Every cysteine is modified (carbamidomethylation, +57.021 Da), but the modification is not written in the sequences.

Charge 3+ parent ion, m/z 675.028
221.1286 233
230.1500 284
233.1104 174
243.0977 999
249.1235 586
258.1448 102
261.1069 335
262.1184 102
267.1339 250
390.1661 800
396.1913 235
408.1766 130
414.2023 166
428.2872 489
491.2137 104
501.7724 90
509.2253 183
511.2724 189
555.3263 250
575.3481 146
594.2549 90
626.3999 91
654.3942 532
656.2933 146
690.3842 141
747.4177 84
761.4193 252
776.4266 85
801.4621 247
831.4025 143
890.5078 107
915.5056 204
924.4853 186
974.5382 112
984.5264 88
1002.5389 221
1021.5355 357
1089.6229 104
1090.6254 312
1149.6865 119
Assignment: RGEIVVFNSPYAFDPALK - 99%
Modified residues: none
Formula: C95H143N23O26
Stretches of unproven order: R1-V5, F13-D14, P15-K18
Peak annotations: 428.2872 y4, 690.3842 y6, 761.4193 y7, 924.4853 y8, 1021.5355 y9, 511.2724 y9²⁺, 555.3263 b5, 654.3942 b6, 801.4621 b7, 915.5056 b8, 1002.5389 b9, 501.7724 b9²⁺, 984.5264 b9-H2O, 626.3999 a6, 974.5382 a9, 594.2549 int(PYAFD)

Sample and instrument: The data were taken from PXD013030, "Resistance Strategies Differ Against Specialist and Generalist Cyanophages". Conditions of this sample: organism: Synechococcus; treatment: cyanophage infection. Digest: trypsin. Acquisition: HCD on Q Exactive.